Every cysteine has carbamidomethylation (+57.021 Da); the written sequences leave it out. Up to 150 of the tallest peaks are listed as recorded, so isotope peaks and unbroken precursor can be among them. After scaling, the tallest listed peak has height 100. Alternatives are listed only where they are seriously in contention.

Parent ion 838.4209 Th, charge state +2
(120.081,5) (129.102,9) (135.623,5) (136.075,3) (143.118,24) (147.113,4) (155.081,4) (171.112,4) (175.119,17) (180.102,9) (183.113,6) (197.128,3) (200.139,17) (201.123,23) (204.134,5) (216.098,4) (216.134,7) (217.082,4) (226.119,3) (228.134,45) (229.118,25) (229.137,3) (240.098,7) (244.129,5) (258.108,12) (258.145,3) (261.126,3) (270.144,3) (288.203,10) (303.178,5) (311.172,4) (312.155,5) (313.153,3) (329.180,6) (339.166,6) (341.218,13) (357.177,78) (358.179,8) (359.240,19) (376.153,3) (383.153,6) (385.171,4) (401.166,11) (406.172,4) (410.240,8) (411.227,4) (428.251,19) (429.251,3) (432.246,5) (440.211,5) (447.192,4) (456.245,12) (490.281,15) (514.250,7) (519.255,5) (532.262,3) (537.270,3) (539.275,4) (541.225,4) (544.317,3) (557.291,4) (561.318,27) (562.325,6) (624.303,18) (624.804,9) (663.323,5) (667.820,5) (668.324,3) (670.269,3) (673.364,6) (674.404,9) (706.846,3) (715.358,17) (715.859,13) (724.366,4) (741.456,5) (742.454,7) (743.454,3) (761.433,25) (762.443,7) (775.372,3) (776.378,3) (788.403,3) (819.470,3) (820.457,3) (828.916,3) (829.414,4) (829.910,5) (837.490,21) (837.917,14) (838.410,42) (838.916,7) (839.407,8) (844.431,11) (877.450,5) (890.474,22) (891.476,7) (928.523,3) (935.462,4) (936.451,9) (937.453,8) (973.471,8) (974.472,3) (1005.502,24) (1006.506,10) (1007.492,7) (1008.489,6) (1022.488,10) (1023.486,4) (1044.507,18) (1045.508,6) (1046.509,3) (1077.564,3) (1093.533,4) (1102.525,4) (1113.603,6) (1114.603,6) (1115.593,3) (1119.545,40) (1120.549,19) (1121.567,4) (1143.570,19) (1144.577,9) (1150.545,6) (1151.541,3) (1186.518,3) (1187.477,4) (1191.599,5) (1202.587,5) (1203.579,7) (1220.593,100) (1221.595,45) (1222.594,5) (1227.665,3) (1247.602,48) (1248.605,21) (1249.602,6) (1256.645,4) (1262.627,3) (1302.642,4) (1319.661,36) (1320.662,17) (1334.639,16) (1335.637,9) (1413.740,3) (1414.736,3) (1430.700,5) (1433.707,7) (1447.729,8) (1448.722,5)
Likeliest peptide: VEQVTNDESIAMALR (99%)
Modifications: none
Chemical formula: C69H118N20O26S
Calculated mass: 1674.8247 Da
Matched intensity: 53%
Backbone bonds with an ion: 13 of 14
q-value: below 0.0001
Labelled peaks:
y1	175.12
y2	288.20
y3	359.24
y4	490.28
y5	561.32
y6	674.40
y7	761.43
y8	890.47
y9	1005.50
y10	1119.55
y11	1220.59
y12	1319.66
y13	1447.73
y13^2	724.37
b2	229.12
b3	357.18
b4	456.25
b5	557.29
y10-17	1102.53
y11-18	1202.59
y12-17	1302.64
y13-17	1430.70
y13-18^2	715.36
b3-18	339.17
a2	201.12
a3	329.18
a4	428.25
precursor-18^2	829.41
precursor-17^2	829.91
internal QV-28	200.14
internal TN	216.10
internal ES	217.08
internal QV	228.13
internal EQ-18	240.10
internal EQ	258.11
internal QV iso1	229.14
b3 iso1	358.18
a4 iso1	429.25
y5 iso1	562.33
y13-18^2 iso1	715.86
y7 iso1	762.44
y8 iso1	891.48
y9 iso1	1006.51
y10 iso1	1120.55
y11 iso1	1221.60
y11 iso2	1222.59
y12 iso1	1320.66
y13 iso1	1448.72

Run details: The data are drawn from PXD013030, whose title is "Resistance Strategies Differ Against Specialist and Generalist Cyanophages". Sample details: organism: Synechococcus; treatment: cyanophage infection. Digestion: trypsin. MS instrument: Q Exactive | fragmentation: HCD.